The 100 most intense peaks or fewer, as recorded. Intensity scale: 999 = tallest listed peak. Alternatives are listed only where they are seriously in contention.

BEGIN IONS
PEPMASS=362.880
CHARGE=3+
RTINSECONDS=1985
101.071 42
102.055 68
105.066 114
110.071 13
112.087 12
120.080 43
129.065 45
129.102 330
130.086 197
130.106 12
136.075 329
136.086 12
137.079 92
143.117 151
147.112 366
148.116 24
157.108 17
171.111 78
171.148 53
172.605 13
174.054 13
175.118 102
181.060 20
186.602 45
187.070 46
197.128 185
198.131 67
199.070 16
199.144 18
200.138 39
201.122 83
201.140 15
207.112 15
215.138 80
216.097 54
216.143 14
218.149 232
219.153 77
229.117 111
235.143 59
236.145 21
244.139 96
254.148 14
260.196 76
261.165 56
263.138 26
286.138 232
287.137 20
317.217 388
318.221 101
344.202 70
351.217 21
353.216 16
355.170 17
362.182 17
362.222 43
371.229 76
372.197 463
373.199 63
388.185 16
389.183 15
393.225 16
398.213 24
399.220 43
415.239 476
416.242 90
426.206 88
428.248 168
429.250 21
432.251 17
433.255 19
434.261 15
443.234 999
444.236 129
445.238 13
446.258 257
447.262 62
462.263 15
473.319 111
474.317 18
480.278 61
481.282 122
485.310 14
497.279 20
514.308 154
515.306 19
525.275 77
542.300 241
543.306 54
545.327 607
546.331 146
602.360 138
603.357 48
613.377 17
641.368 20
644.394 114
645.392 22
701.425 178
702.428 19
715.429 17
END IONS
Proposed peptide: RSQAVVEGLK [near certain, 99%]
Molecular formula: C46H83N15O15
Monoisotopic mass: 1085.6193 Da
Intensity explained: 72%
Backbone bonds with an ion: 8 of 9
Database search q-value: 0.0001
Taxon: Vibrio cholerae
Precursor neutral mass: 1085.618 Da
Order not fixed by the main ion series: R1-S2
Labelled peaks: y1 at 147.11; y2 at 260.20; y3 at 317.22; y4 at 446.26; y5 at 545.33; y6 at 644.39; y7 at 715.43; b2 at 244.14; b3 at 372.20; b3^2+ at 186.60; b4 at 443.23; b5 at 542.30; b6 at 641.37; y1-18 at 129.10; y1-17 at 130.09; y4-18 at 428.25; b3-17 at 355.17; b4-17 at 426.21; b5-17 at 525.28; b5-17^2+ at 263.14; a3 at 344.20; a4 at 415.24; a5 at 514.31; a6 at 613.38; AV-28 internal at 143.12; AV internal at 171.11; VV-28 internal at 171.15; EG internal at 187.07; VV internal at 199.14; VE-28 internal at 201.12; SQ internal at 216.10; VE internal at 229.12; VEG internal at 286.14; AVVE internal at 399.22; imm. Q at 101.07; imm. E at 102.06; imm. R-17 at 112.09; y1-18 isotope at 130.11; y1 isotope at 148.12; y3 isotope at 318.22; b3 isotope at 373.20; a4 isotope at 416.24; y4-18 isotope at 429.25; b4 isotope at 444.24; b4 2nd isotope at 445.24; y4 isotope at 447.26; a5 isotope at 515.31; b5 isotope at 543.31; y5 isotope at 546.33; y6 isotope at 645.39

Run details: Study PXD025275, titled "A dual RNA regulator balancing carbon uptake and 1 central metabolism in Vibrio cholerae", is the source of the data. The material is from Vibrio cholerae O1 biovar El Tor str. N16961. Sample conditions: material: cell lysate immunoprecipitate; genotype: wild type with SPA-tagged vcdP over-expression plasmid; treatment: anti-FLAG pull-down; medium: LB; time: mid-log phase. Proteins were subjected to digestion with trypsin. The instrument was Q Exactive Plus, and the fragmentation method was HCD.